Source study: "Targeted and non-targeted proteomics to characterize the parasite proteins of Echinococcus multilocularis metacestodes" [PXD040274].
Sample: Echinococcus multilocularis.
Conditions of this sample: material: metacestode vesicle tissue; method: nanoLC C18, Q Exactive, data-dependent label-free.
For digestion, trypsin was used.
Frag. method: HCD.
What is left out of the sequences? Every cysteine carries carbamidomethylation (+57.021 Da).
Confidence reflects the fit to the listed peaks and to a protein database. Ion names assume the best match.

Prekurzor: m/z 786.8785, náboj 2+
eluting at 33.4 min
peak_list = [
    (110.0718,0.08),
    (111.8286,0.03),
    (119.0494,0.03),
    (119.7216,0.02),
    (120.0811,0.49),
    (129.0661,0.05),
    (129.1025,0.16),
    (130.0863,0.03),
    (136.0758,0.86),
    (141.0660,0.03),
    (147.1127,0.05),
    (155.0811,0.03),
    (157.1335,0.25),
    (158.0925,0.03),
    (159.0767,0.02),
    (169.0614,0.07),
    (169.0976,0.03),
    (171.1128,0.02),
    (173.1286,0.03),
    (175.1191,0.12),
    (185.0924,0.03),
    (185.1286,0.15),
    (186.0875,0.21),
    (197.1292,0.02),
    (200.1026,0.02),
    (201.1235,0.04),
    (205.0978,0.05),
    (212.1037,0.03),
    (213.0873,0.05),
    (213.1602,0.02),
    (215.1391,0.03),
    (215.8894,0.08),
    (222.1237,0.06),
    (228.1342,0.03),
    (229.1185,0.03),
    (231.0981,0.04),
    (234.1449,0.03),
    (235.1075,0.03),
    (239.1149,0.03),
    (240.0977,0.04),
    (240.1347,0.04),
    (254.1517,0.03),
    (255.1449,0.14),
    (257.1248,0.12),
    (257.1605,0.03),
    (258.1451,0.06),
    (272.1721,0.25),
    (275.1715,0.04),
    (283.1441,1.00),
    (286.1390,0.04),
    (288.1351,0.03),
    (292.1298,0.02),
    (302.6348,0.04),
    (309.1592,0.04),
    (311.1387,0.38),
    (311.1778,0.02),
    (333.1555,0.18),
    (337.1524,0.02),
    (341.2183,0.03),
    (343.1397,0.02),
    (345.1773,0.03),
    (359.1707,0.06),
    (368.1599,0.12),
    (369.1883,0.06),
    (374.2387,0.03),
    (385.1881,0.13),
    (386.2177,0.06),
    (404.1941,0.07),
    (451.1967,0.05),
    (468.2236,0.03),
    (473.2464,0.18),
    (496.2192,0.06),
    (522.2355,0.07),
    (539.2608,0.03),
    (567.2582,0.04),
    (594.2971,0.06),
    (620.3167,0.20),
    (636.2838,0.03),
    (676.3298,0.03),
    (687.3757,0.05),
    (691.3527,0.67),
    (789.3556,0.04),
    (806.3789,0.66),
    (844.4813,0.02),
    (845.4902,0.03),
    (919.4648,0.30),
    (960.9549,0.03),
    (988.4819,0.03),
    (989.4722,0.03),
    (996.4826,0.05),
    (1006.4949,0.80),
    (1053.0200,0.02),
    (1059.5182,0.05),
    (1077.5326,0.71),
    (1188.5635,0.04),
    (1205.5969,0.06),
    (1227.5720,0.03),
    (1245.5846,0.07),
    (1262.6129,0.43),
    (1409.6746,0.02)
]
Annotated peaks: 175.12 [y1 +R]; 272.17 [y2 +P]; 386.22 [y3 +N]; 473.25 [y4 +S]; 620.32 [y5 +F]; 691.35 [y6 +A]; 806.38 [y7 +D]; 919.46 [y8 +I]; 1006.49 [y9 +S]; 1077.53 [y10 +A]; 1205.60 [y11 +Q]; 1262.61 [y12 +G]; 1409.67 [y13 +F]; 311.14 [b2 +YF]; 368.16 [b3 +G]; 496.22 [b4 +Q]; 567.26 [b5 +A]; 158.09 [y1-17]; 255.14 [y2-17]; 369.19 [y3-17]; 789.36 [y7-17]; 988.48 [y9-18]; 989.47 [y9-17]; 1059.52 [y10-18]; 1188.56 [y11-17]; 594.30 [y11-18^2+]; 1245.58 [y12-17]; 636.28 [b6-18]; 283.14 [a2]; 468.22 [a4]; 539.26 [a5]; 141.07 [int. AS-18]; 159.08 [int. AS]; 173.13 [int. SI-28]; 186.09 [int. GQ]; 200.10 [int. QA]; 201.12 [int. SI]; 205.10 [int. FG]; 212.10 [int. NP]; 229.12 [int. ID]; 235.11 [int. FS]; 257.12 [int. GQA]; 333.16 [int. FGQ]; 404.19 [int. FGQA]; 120.08 [Imm-F]; 136.08 [Imm-Y]
Rank 1: YFGQASIDAFSNPR (confidence 99%)
Chemical formula: C71H101N19O22
Calculated mass: 1571.7369 Da
Explained intensity: 78%
Bond coverage: 13 of 13
From protein: Aldehyde dehydrogenase (A0A068Y8L2)
Organism: Echinococcus multilocularis
Observed mass: 1571.742 Da